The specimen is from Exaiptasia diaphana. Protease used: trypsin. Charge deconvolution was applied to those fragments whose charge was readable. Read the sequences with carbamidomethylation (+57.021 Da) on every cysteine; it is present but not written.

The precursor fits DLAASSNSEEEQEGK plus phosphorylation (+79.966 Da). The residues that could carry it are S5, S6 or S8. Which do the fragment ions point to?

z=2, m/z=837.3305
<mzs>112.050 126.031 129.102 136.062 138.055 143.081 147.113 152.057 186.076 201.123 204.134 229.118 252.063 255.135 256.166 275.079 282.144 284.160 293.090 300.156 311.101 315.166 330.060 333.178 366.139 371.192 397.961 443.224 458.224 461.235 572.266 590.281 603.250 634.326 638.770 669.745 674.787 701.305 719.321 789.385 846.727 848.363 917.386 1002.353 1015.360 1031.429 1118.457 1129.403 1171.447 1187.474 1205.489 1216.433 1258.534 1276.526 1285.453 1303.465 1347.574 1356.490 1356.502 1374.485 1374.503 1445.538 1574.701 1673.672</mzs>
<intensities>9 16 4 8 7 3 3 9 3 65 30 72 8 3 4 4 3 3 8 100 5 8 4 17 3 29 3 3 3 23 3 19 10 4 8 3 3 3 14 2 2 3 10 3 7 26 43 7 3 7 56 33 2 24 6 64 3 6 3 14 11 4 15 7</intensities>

The residue carrying it is S8: DLAASSNS[Phospho]EEEQEGK. The site that agrees with y8 at 1015.360 and y9 at 1129.403 is S8 and not S6. Fits S8, not S5: y8 at 1015.360, y9 at 1129.403 and y10 at 1216.433.

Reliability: high, 99%
Ion assignments: 129.10 -> y1-18, 143.08 -> internal AA, 147.11 -> y1, 201.12 -> a2, 204.13 -> y2, 229.12 -> b2, 256.17 -> internal LAA, 282.14 -> b3-18, 300.16 -> b3, 315.17 -> y3-18, 333.18 -> y3, 371.19 -> b4, 443.22 -> y4-18, 458.22 -> b5, 461.24 -> y4, 572.27 -> y5-18, 590.28 -> y5, 603.25 -> y11-98^2, 638.77 -> y12-98^2, 701.31 -> y6-18, 719.32 -> y6, 848.36 -> y7, 917.39 -> y8-98, 1015.36 -> y8, 1031.43 -> y9-98, 1118.46 -> y10-98, 1129.40 -> y9, 1205.49 -> y11-98, 1216.43 -> y10, 1276.53 -> y12-98, 1285.45 -> y11-18, 1303.47 -> y11, 1347.57 -> y13-98, 1356.49 -> y12-18, 1374.50 -> y12, 1445.54 -> y13